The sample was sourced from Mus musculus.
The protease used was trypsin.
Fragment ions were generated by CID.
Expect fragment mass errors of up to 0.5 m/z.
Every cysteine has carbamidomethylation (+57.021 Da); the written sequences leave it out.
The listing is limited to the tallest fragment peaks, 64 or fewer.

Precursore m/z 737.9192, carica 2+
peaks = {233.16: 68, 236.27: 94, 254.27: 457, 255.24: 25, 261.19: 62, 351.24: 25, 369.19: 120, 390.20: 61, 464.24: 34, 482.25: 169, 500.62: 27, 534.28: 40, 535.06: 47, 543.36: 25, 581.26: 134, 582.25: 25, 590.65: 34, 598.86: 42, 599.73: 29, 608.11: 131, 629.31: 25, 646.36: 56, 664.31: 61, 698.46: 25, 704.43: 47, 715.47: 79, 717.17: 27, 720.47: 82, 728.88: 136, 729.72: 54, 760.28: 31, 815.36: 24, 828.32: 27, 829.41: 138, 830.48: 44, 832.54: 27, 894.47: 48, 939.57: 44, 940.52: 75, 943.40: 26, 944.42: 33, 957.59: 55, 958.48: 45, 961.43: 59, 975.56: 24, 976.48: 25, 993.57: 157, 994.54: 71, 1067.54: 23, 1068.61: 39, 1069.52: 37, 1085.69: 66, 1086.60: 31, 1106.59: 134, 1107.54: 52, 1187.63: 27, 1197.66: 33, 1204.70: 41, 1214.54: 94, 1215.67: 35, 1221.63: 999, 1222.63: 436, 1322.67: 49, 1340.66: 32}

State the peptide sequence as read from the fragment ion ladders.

For precursor m/z 737.9192 and charge 2+: neutral mass 1473.824 Da.

y-ion ladder, read starting at the C-terminus, from H2O plus a proton (19.018):
y(n) 254.27: +235.25 = a gap (residues unknown)
y(n) 369.19: +114.92 = D
y(n) 482.25: +113.06 = L/I
y(n) 581.26: +99.01 = V
y(n) 715.47: +134.21 = a gap (residues unknown)
y(n) 829.41: +113.94 = N
y(n) 957.59: +128.18 = K/Q
y(n) 1085.69: +128.10 = K/Q
y(n) 1214.54: +128.85 = E
Mass difference, last y ion to MH+: 260.29 = tentatively E + M, or F + L/I, or L/I + M(+15.99), or P + Y, order unknown

Start at 1.007 (a proton) and follow the b series from the N-terminus:
b2 261.19: +260.18 = tentatively E + M, or F + L/I, or L/I + M(+15.99), or P + Y, order unknown
b3 390.20: +129.01 = E
b5 646.36: +256.16 = maybe K/Q + K/Q
b6 760.28: +113.92 = N
b(n) 894.47: +134.19 = a gap (residues unknown)
b(n) 993.57: +99.10 = V
b(n) 1106.59: +113.02 = L/I
b(n) 1221.63: +115.04 = D
b(n) 1322.67: +101.04 = T
Between the last b ion and the whole peptide (MH+ - H2O): 134.15 = a gap (residues unknown)

Together the steps give (260.18 Da)E(K/Q)(K/Q)N(134.19 Da)VLDT(134.15 Da), with each open stretch written as its mass. I and L are not distinguished.

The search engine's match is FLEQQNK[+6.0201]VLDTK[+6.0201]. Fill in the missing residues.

FL weighs 260.152, for the gap of 260.18.
K[+6.0201] weighs 134.115, for the gap of 134.19.
K[+6.0201] weighs 134.115, for the gap of 134.15.
Whole peptide: calculated 1473.823 Da, measured 1473.824.

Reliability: very strong
Ions assigned: 233.16 = a2 | 236.27 = y2-H2O | 254.27 = y2 | 261.19 = b2 | 351.24 = y3-H2O | 369.19 = y3 | 390.20 = b3 | 464.24 = y4-H2O | 482.25 = y4 | 543.36 = y9^2+ | 581.26 = y5 | 582.25 = y5 iso1 | 608.11 = y10^2+ | 629.31 = b5-NH3 | 646.36 = b5 | 698.46 = y6-NH3 | 715.47 = y6 | 728.88 = parent-H2O^2+ | 760.28 = b6 | 829.41 = y7 | 830.48 = y7 iso1 | 894.47 = b7 | 939.57 = y8-H2O | 940.52 = y8-NH3 | 957.59 = y8 | 975.56 = b8-H2O | 976.48 = b8-NH3 | 993.57 = b8 | 994.54 = b8 iso1 | 1067.54 = y9-H2O | 1068.61 = y9-NH3 | 1085.69 = y9 | 1086.60 = y9 iso1 | 1106.59 = b9 | 1107.54 = b9 iso1 | 1197.66 = y10-NH3 | 1204.70 = b10-NH3 | 1214.54 = y10 | 1215.67 = y10 iso1 | 1221.63 = b10 | 1222.63 = b10 iso1 | 1322.67 = b11